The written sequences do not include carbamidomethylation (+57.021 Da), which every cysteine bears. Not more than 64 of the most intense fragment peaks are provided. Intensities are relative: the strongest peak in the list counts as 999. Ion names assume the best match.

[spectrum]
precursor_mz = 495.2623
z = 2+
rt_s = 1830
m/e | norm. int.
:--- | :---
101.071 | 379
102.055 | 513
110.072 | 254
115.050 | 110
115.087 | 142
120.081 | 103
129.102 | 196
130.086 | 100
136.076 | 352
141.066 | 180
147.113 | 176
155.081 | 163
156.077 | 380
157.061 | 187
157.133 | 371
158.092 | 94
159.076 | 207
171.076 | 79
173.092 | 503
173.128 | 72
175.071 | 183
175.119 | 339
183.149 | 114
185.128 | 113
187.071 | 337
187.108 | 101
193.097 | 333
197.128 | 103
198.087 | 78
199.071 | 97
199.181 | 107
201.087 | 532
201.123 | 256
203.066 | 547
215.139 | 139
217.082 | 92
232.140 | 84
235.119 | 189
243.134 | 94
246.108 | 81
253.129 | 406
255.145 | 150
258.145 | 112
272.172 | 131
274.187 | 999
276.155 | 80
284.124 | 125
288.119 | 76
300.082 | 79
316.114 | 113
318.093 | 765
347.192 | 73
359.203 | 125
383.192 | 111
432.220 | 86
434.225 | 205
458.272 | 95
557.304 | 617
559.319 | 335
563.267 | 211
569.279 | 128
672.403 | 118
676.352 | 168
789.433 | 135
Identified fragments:
* 102.055 = imm(E)
* 129.102 = y(1)-H2O
* 130.086 = y(1)-NH3
* 147.113 = y(1)
* 173.092 = a(2)
* 201.087 = b(2)
* 258.145 = y(2)-H2O
* 276.155 = y(2)
* 347.192 = y(3)
* 434.225 = y(4)
* 563.267 = y(5)
* 676.352 = y(6)
* 789.433 = y(7)
Proposed sequence: AELLESAEK [0.99]
Modifications: none
Elemental formula: C42H72N10O17
Order taken from the database: A1-E2
Likely also present: ADEITVSPR, 2+, precursor 494.26. Ions: y(1) 175.119, b(2) 187.071, y(2) 272.172, b(3) 316.114, y(3) 359.203, y(4) 458.272, y(5) 559.319, y(6) 672.403

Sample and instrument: organism=Synechococcus elongatus PCC 7942 = FACHB-805. Isolated thylakoid membranes digested in-solution with trypsin (Rapigest, ammonium bicarbonate), C18 StageTip desalting; nanoLC-MS/MS on a Q Exactive in data-dependent top-10 mode; label-free quantification in Progenesis QI. Protein digestion was performed with trypsin. Mass spectrometer used: Q Exactive.